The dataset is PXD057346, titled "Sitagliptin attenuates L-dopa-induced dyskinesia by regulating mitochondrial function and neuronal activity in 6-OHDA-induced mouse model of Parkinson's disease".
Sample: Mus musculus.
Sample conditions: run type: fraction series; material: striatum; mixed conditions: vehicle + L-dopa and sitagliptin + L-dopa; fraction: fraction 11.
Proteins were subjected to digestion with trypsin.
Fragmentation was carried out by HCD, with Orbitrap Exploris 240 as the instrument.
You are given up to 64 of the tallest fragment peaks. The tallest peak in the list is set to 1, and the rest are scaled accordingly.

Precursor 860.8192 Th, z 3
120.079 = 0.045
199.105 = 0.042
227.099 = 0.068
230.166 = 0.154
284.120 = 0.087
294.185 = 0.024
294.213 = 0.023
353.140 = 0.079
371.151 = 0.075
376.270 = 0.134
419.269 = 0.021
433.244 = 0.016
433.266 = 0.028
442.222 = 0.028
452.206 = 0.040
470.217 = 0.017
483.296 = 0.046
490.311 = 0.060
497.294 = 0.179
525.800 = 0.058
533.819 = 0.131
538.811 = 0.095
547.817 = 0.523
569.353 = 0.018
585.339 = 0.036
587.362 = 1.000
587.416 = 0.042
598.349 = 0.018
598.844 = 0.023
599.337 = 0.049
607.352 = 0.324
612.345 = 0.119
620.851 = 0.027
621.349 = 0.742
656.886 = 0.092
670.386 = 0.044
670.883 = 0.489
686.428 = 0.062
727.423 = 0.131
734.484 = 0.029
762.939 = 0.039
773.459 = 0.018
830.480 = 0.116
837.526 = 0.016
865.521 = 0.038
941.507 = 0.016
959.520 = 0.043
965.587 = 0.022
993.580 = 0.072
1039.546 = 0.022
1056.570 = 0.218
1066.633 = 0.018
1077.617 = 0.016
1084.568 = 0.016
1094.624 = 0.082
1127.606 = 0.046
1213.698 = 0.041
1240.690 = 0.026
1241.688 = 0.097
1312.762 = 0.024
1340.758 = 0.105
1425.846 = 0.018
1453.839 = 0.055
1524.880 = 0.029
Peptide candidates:
1) (tmt)-K(tmt)FMQTFVLAPEGSVPNK(tmt) | very strong, 99%
Monoisotopic mass: 2579.4754 Da | Mass error: -15.3 ppm | Matched intensity: 84% | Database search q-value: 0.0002 | Source protein: Ras GTPase-activating protein-binding protein 2 (G3bp2, P97379) | Location: 107-123 | Taxon: Mus musculus | Neutral mass: 2579.436 Da | Residues the ladder does not order: none
Labelled peaks: y1 +K(tmt) = 376.270 | y2 +N = 490.311 | y3 +P = 587.362 | y3^2 = 294.185 | y4 +V = 686.428 | y5 +S = 773.459 | y6 +G = 830.480 | y7 +E = 959.520 | y8 +P = 1056.570 | y9 +A = 1127.606 | y10 +L = 1240.690 | y10^2 = 620.851 | y11^2 +V = 670.386 | b1 +(tmt)-K(tmt) = 587.416 | b1^2 = 294.213 | b2 +F = 734.484 | b3 +M = 865.521 | b3^2 = 433.266 | b4 +Q = 993.580 | b4^2 = 497.294 | b5 +T = 1094.624 | b5^2 = 547.817 | b6 +F = 1241.688 | b6^2 = 621.349 | b7 +V = 1340.758 | b7^2 = 670.883 | b8 +L = 1453.839 | b8^2 = 727.423 | b9 +A = 1524.880 | b9^2 = 762.939 | y3-18 = 569.353 | y7-18 = 941.507 | y8-17 = 1039.546 | b5-18^2 = 538.811 | b6-18^2 = 612.345 | a3 = 837.526 | a4 = 965.587 | a5 = 1066.633 | a6 = 1213.698 | a7 = 1312.762 | a8 = 1425.846 | internal-PE-28 = 199.105 | internal-PE = 227.099 | internal-PEG = 284.120 | internal-PEGS = 371.151 | internal-PEGSV = 470.217 | immonium F = 120.079 | cleaved tag = 230.166